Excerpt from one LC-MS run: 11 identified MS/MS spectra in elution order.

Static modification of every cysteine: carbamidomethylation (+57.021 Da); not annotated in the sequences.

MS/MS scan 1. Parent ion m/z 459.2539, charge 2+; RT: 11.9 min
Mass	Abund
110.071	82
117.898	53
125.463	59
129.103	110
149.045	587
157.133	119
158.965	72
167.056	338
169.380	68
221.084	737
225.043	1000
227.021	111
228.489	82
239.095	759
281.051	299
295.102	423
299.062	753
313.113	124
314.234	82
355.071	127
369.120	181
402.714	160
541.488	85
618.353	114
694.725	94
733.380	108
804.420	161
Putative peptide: IADSDKLR (high, 90%)
Modified residues: none
Precursor error: -5.0 ppm
Species: Vibrio cholerae
What each peak is:
618.353 y_5
733.380 y_6 +D
804.420 y_7 +A
402.714 y_7++
157.133 a_2

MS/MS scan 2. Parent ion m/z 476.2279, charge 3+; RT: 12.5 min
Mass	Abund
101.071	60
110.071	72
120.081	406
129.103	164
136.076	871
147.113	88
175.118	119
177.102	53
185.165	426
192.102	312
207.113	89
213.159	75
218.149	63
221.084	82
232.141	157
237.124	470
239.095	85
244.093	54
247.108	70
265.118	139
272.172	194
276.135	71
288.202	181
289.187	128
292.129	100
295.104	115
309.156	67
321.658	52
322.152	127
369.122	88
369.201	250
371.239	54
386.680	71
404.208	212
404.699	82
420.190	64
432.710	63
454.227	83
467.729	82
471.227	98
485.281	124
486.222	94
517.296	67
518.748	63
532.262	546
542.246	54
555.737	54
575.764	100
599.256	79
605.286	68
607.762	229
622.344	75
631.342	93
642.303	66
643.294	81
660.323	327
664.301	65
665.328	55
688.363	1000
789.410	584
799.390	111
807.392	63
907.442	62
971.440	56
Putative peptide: VINESDM[+15.9949]HNVPR (very high, 99%)
Modified residues: oxidation on M7
Precursor error: -3.6 ppm
Species: Vibrio cholerae
What each peak is:
175.118 y_1 +R
272.172 y_2 +P
371.239 y_3 +V
485.281 y_4 +N
622.344 y_5 +H
971.440 y_8 +SDM[+15.9949]
486.222 y_8++
607.762 y_10++ +NE
664.301 y_11++ +I
213.159 b_2 +VI
575.764 y_10-CH4SO++
599.256 y_10-NH3++
185.165 a_2
110.071 Imm-H
Further peaks fit a co-eluting peptide: SGFQYHGR/2 at m/z 476.23, with y_2 232.141, b_3 292.129, y_3 369.201, b_4 420.190, y_4 532.262, y_5 660.323, y_6 807.392

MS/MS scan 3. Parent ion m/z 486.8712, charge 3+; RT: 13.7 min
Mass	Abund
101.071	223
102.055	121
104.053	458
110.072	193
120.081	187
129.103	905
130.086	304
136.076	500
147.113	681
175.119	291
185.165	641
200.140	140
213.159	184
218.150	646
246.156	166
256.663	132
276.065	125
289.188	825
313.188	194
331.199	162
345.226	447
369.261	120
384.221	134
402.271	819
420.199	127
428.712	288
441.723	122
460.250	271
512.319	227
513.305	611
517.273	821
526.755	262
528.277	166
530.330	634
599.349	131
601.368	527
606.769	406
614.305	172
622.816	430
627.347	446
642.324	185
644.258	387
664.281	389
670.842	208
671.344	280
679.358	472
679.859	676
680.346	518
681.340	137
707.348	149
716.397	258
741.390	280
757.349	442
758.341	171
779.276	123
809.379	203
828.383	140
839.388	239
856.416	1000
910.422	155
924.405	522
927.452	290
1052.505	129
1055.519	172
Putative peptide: MDCKDEYGDVAR (very high, 99%)
Modified residues: only the fixed ones
Precursor error: +0.2 ppm
Species: Vibrio cholerae
What each peak is:
175.119 y_1 +R
246.156 y_2 +A
345.226 y_3 +V
460.250 y_4 +D
517.273 y_5 +G
809.379 y_7 +EY
924.405 y_8 +D
1052.505 y_9 +K
526.755 y_9++
606.769 y_10++ +C
664.281 y_11++ +D
779.276 b_6
102.055 Imm-E
104.053 Imm-M
136.076 Imm-Y

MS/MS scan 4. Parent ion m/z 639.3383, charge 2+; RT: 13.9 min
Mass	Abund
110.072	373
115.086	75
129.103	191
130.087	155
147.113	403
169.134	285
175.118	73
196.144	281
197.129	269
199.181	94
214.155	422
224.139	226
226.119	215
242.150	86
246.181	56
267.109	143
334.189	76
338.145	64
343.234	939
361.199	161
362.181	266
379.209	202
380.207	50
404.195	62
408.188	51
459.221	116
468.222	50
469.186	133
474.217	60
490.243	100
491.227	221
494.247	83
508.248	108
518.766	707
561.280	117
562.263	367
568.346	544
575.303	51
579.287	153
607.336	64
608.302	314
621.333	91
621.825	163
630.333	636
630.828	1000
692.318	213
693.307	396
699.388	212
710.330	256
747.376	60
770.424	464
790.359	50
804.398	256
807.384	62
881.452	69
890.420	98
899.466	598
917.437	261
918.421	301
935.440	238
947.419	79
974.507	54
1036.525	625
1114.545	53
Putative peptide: QIHEAMPQPVK (very high, 99%)
Modified residues: none
Precursor error: +1.8 ppm
Species: Vibrio cholerae
What each peak is:
147.113 y_1 +K
246.181 y_2 +V
343.234 y_3 +P
568.346 y_5 +PQ
699.388 y_6 +M
770.424 y_7 +A
899.466 y_8 +E
1036.525 y_9 +H
518.766 y_9++
575.303 y_10++ +I
242.150 b_2 +QI
379.209 b_3 +H
508.248 b_4 +E
579.287 b_5 +A
710.330 b_6 +M
807.384 b_7 +P
404.195 b_7++
935.440 b_8 +Q
468.222 b_8++
129.103 y_1-H2O
130.087 y_1-NH3
881.452 y_8-H2O
224.139 b_2-H2O
361.199 b_3-H2O
362.181 b_3-NH3
490.243 b_4-H2O
491.227 b_4-NH3
561.280 b_5-H2O
562.263 b_5-NH3
692.318 b_6-H2O
693.307 b_6-NH3
790.359 b_7-NH3
917.437 b_8-H2O
918.421 b_8-NH3
459.221 b_8-H2O++
1114.545 b_10-NH3
214.155 a_2
630.333 p-H2O++
630.828 p-NH3++
169.134 PV-CO internal
197.129 PV internal
226.119 PQ internal
267.109 HE internal
338.145 HEA internal
469.186 HEAM internal
110.072 Imm-H

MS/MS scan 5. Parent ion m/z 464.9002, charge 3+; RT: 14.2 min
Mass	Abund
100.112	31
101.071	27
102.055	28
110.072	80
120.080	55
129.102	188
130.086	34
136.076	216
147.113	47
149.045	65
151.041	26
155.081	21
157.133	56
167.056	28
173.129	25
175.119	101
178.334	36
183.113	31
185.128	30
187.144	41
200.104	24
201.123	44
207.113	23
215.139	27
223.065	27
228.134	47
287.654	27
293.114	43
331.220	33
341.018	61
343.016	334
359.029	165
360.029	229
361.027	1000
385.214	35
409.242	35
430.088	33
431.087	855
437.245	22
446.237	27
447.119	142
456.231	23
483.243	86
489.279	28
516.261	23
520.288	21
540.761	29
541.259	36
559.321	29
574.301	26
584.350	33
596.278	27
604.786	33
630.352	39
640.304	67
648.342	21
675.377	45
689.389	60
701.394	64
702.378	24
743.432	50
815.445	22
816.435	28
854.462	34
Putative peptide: LAQDYIDQDRR (high, 90%)
Modified residues: none
Precursor error: -0.4 ppm
Species: Vibrio cholerae
What each peak is:
175.119 y_1 +R
331.220 y_2 +R
574.301 y_4 +QD
287.654 y_4++
483.243 y_7++ +YID
540.761 y_8++ +D
604.786 y_9++ +Q
640.304 y_10++ +A
185.128 b_2 +LA
596.278 y_9-NH3++
157.133 a_2
101.071 Imm-Q
136.076 Imm-Y
541.259 y_8++ isotope

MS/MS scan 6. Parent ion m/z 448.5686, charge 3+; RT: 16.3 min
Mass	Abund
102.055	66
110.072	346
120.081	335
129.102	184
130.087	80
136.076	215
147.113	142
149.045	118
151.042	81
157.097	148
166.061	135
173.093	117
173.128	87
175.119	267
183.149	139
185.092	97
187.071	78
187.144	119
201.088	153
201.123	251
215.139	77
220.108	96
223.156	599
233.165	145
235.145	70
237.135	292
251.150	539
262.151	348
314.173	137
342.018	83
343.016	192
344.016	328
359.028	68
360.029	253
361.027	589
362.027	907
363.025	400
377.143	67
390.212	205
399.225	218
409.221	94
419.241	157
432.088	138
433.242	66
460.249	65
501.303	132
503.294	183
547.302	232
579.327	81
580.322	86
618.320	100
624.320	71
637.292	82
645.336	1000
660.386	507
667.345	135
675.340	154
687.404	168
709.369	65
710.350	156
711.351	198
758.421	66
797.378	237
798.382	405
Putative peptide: AEIINQGDINTR (high, 90%)
Modified residues: none
Precursor error: -0.1 ppm
Species: Vibrio cholerae
What each peak is:
175.119 y_1 +R
390.212 y_3 +NT
503.294 y_4 +I
618.320 y_5 +D
675.340 y_6 +G
201.088 b_2 +AE
314.173 b_3 +I
173.093 a_2
102.055 Imm-E

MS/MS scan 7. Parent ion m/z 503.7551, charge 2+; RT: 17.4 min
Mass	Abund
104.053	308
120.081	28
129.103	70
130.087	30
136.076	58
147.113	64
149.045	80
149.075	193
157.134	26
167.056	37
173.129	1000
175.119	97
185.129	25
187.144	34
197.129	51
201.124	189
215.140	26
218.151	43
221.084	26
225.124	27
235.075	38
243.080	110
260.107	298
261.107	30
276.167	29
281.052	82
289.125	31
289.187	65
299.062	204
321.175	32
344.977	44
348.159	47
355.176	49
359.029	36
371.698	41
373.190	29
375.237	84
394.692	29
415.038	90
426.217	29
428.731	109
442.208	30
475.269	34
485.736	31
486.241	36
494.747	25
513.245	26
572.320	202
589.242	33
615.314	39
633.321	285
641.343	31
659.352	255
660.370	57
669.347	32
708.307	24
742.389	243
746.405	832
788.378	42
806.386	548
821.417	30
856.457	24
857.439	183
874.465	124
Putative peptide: SIM[+15.9949]SPWAAK (very high, 99%)
Modified residues: oxidation on M3
Precursor error: +0.3 ppm
Species: Vibrio cholerae
What each peak is:
147.113 y_1 +K
218.151 y_2 +A
289.187 y_3 +A
475.269 y_4 +W
572.320 y_5 +P
659.352 y_6 +S
806.386 y_7 +M[+15.9949]
201.124 b_2 +SI
348.159 b_3 +M[+15.9949]
129.103 y_1-H2O
130.087 y_1-NH3
641.343 y_6-H2O
321.175 y_6-H2O++
742.389 y_7-CH4SO
788.378 y_7-H2O
394.692 y_7-H2O++
173.129 a_2
494.747 p-H2O++
235.075 M[+15.9949]S internal
355.176 PWA internal
426.217 PWAA internal
442.208 SPWA internal
104.053 Imm-M

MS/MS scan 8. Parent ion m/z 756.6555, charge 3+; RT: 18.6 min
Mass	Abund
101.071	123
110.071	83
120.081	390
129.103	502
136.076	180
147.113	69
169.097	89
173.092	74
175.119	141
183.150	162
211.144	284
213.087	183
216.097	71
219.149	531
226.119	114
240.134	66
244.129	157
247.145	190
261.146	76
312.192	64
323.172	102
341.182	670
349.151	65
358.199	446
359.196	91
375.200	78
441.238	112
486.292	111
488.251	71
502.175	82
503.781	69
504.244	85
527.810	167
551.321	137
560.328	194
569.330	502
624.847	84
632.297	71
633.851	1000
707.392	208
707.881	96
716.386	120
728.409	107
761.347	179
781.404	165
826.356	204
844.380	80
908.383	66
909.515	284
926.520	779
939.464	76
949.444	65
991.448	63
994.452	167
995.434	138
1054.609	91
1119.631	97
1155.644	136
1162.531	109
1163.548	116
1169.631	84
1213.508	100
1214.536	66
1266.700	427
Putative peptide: LGEVHDGASTMDFM[+15.9949]EQEAER (high, 90%)
Modified residues: oxidation on M14
Precursor error: -1.1 ppm
Species: Vibrio cholerae
What each peak is:
175.119 y_1 +R
375.200 y_3 +AE
504.244 y_4 +E
632.297 y_5 +Q
761.347 y_6 +E
908.383 y_7 +M[+15.9949]
1213.508 b_12
844.380 y_7-CH4SO
991.448 y_8-CH4SO
949.444 b_10-H2O
101.071 Imm-Q
110.071 Imm-H
120.081 Imm-F

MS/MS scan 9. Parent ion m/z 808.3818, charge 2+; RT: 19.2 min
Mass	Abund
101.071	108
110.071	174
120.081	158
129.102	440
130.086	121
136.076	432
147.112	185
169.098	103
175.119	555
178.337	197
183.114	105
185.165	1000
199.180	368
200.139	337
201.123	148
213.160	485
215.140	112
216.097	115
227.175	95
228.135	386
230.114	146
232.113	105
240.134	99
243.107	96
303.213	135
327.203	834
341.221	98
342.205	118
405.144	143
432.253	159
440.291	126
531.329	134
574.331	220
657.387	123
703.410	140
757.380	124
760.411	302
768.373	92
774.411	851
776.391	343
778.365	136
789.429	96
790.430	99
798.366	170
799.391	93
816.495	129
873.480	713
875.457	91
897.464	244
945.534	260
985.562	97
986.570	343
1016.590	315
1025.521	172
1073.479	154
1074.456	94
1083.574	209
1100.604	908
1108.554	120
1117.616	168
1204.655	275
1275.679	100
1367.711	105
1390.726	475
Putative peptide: GSEGLM[+15.9949]QHWAQLSR (high, 90%)
Modified residues: oxidation on M6
Precursor error: -5.1 ppm
Species: Vibrio cholerae
What each peak is:
175.119 y_1 +R
574.331 y_5
760.411 y_6 +W
897.464 y_7 +H
1025.521 y_8 +Q
776.391 p-CH4SO++
101.071 Imm-Q
110.071 Imm-H
Further peaks fit a co-eluting peptide: LIDASTAEIVETAKR/2 at m/z 808.95, with b_2 227.175, y_2 303.213, b_3 342.205, y_6 703.410, y_7 816.495, y_8 945.534, y_10 1117.616, y_11 1204.655, y_13 1390.726

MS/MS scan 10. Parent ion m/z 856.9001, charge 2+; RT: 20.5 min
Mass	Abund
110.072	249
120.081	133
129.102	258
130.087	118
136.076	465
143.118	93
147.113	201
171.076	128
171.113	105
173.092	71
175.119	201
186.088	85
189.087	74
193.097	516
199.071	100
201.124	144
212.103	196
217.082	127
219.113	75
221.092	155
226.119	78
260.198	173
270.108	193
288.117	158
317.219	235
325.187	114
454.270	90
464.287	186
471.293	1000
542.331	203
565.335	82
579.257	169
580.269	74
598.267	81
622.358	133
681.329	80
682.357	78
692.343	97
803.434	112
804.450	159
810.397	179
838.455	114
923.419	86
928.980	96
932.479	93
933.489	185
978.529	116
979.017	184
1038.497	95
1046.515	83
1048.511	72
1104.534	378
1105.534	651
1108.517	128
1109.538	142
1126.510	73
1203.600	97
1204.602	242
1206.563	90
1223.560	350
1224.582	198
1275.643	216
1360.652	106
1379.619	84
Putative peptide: GYIGVDGQDINSMTSR (high, 90%)
Modified residues: none
Precursor error: +1.2 ppm
Species: Vibrio cholerae
What each peak is:
175.119 y_1 +R
923.419 y_8
1108.517 y_10 +GQ
1379.619 y_13 +GVD
221.092 b_2 +GY
193.097 a_2
136.076 Imm-Y
Further peaks fit a co-eluting peptide: GYNTAVGDEGGFAPNLK/2 at m/z 855.41, with y_1 147.113, y_2 260.198, y_4 471.293, y_5 542.331, y_9 932.479, y_11 1104.534, y_12 1203.600

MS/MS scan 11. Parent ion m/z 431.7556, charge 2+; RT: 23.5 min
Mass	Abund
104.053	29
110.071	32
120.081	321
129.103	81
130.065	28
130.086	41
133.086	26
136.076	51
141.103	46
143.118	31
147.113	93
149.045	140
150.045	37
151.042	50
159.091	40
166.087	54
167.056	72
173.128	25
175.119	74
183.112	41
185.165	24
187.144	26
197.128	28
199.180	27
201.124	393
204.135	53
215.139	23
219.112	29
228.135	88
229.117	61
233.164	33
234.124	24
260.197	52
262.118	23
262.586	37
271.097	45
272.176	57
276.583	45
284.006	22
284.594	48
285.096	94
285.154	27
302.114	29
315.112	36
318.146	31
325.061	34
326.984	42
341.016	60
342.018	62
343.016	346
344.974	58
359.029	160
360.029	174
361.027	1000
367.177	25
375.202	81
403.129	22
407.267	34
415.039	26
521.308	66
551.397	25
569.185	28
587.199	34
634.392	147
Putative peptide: DLLNFLK (very high, 99%)
Modified residues: none
Precursor error: +0.7 ppm
Species: Vibrio cholerae
What each peak is:
147.113 y_1 +K
260.197 y_2 +L
407.267 y_3 +F
521.308 y_4 +N
634.392 y_5 +L
229.117 b_2 +DL
129.103 y_1-H2O
130.086 y_1-NH3
201.124 a_2
375.202 LNF internal
120.081 Imm-F

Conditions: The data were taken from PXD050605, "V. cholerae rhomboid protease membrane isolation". Sample source (organism): Vibrio cholerae O1 biovar El Tor str. N16961. Cells lysed by French Press, membranes pelleted by ultracentrifugation, SDS-PAGE gel cut into 10 bands, in-gel trypsin digestion, nanoLC-MS/MS on Orbitrap Fusion Lumos, data-dependent acquisition. Sample conditions: strain: N16961; material: membrane fraction; fraction: gel band 10. Enzyme used for proteolysis: trypsin. Data were collected on Orbitrap Fusion Lumos.